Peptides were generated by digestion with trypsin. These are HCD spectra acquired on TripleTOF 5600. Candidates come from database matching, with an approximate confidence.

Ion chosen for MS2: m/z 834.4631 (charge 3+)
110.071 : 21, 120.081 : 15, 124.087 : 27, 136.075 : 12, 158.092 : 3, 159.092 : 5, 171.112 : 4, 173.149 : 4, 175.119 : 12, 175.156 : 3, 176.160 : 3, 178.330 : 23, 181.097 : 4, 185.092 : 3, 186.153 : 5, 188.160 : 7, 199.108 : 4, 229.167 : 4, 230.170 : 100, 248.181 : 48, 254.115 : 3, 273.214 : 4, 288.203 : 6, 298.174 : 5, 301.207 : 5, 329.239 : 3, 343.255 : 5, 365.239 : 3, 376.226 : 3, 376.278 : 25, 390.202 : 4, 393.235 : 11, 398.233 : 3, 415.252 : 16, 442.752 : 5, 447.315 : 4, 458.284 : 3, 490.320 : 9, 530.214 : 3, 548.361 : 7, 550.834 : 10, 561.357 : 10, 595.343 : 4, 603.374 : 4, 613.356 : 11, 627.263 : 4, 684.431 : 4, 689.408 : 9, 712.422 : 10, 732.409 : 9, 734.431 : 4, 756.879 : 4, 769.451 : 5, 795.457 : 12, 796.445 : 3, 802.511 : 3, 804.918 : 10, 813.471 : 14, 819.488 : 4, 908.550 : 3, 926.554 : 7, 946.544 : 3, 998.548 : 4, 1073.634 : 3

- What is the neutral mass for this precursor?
  It is 2500.367 Da, since (m/z − 1.00728) × 3 gives that value.

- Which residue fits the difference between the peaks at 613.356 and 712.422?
  The residue matching the gap of 99.066 is valine (V), residue mass 99.068.

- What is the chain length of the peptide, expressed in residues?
  Peptide length = 19 residues.

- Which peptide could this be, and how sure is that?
  [+229.1629]-ANPTVTLFPPSSEELQANK[+229.1629]
ID confidence: 0.99

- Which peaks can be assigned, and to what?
  120.081: Imm-F
230.170: intact tag
273.214: a1
301.207: b1
376.278: y1
415.252: b2
490.320: y2
530.214: int PSSEE
561.357: y3
595.343: b4-H2O
613.356: b4
627.263: int PPSSEE
684.431: a5
712.422: b5
795.457: b6-H2O
796.445: b6-NH3
813.471: b6
908.550: b7-H2O
926.554: b7
1073.634: b8